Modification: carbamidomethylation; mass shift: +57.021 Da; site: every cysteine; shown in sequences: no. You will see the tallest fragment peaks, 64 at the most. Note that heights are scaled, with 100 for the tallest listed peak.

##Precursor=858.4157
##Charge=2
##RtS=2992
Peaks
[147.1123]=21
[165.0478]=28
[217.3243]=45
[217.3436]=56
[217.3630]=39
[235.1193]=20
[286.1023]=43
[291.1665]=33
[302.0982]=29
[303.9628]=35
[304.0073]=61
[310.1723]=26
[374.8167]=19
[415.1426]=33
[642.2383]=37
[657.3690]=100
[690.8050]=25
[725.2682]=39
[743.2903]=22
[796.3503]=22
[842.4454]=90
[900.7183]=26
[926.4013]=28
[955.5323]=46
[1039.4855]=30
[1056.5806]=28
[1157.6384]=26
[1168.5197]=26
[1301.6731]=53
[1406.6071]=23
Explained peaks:
147.11  y1 +K
310.17  y2 +Y
657.37  y5 +PHL
842.45  y7 +GQ
955.53  y8 +L
1056.58  y9 +T
1157.64  y10 +T
1301.67  y12 +SG
286.10  b3 +(ac)-AGD
415.14  b4 +E
642.24  b7-H2O
743.29  b8-H2O
235.12  internal PH
302.10  internal GDE
Interpretation: (ac)-AGDESGTTLGQPHLYK
P(correct): 99%
Runners-up: -
Molecular formula: C74H114N20O27
Theoretical neutral mass: 1714.8162 Da
Mass error: +0.4 ppm
Bond coverage: 9 of 15
Taxon: Danio rerio
Neutral mass: 1714.817 Da

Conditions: Derived from Danio rerio. Recorded for this sample: material: photoreceptor outer segments (retina); genotype: bbs1 knockout; time: adult, 5 months; extract: sucrose gradient enriched outer segments. Peptides were generated by digestion with trypsin. Mass spectrometer: Q Exactive HF. Fragmentation method: HCD.